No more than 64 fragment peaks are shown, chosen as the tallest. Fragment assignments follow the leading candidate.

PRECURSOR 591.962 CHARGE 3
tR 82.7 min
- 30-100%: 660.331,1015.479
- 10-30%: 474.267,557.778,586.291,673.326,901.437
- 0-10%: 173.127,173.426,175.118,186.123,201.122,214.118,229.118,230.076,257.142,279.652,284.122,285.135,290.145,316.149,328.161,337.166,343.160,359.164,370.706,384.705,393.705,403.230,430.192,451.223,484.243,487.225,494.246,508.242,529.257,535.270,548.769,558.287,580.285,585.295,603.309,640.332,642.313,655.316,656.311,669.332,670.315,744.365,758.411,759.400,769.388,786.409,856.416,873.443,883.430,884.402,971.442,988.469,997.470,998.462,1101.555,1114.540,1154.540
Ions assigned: y1 +R 175.118, y2 +D 290.145, y3 +L 403.230, y4 +A 474.267, y5 +E 603.309, y6 +G 660.331, y7 +V 759.400, y8 +N 873.443, y9 +D 988.469, y10 +I 1101.555, b3 +SRD 359.164, b4 +Q 487.225, b5 +V 586.291, b6 +S 673.326, b6++ 337.166, b7 +I 786.409, b7++ 393.705, b8 +D 901.437, b8++ 451.223, b9 +N 1015.479, b9++ 508.242, b10 +V 1114.540, b10++ 557.778, y5-H2O 585.295, y8-NH3 856.416, y9-NH3 971.442, b5-NH3++ 285.135, b6-H2O 655.316, b6-H2O++ 328.161, b7-NH3 769.388, b7-H2O++ 384.705, b8-H2O 883.430, b8-NH3 884.402, b9-H2O 997.470, b9-NH3 998.462, b10-H2O++ 548.769, b11-NH3 1154.540, a7 758.411, internal SI-CO 173.127, internal NV-CO 186.123, internal SI 201.122, internal NV 214.118, internal ID 229.118, internal DN 230.076, internal SID 316.149, internal DQV 343.160, internal DQVS 430.192
Peptide call: SRDQVSIDNVGEALDR
Confidence: 0.99
PTMs: none; Molecular formula: C71H120N24O29; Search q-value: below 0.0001; Order not fixed by the main ion series: S1-D3

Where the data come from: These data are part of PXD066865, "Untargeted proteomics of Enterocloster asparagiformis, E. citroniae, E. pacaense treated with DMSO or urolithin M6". The sample: material: cell lysate; treatment: vehicle (DMSO); time: 4 h. The digestion used trypsin. The instrument was Orbitrap Fusion.